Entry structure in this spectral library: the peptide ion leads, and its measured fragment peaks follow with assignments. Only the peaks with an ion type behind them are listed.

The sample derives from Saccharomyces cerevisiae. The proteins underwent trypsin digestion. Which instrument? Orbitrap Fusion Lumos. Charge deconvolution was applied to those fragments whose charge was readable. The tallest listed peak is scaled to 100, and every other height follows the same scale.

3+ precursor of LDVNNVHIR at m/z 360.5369
186.124;4 "internal VN-CO"
187.108;81 "internal DV-CO"
201.099;2 "internal NN-CO"
201.124;11 "a2"
213.135;7 "y3^2+"
214.119;7 "internal VN"
215.103;11 "internal DV"
223.156;5 "internal HI-CO"
229.094;11 "internal NN"
229.119;7 "b2"
237.135;3 "internal VH"
251.151;5 "internal HI"
271.178;3 "y2-NH3"
288.204;25 "y2"
328.162;6 "internal VNN"
351.177;5 "internal NVH"
408.237;11 "y3-NH3"
417.734;2 "y7-NH3^2+"
425.263;60 "y3"
443.190;3 "internal DVNN"
465.221;6 "internal NNVH"
507.305;2 "y4-NH3"
524.331;32 "y4"
621.348;8 "y5-NH3"
638.374;46 "y5"
735.391;35 "y6-NH3"
752.417;100 "y6"
949.487;2 "y8-NH3"
Probability: 99%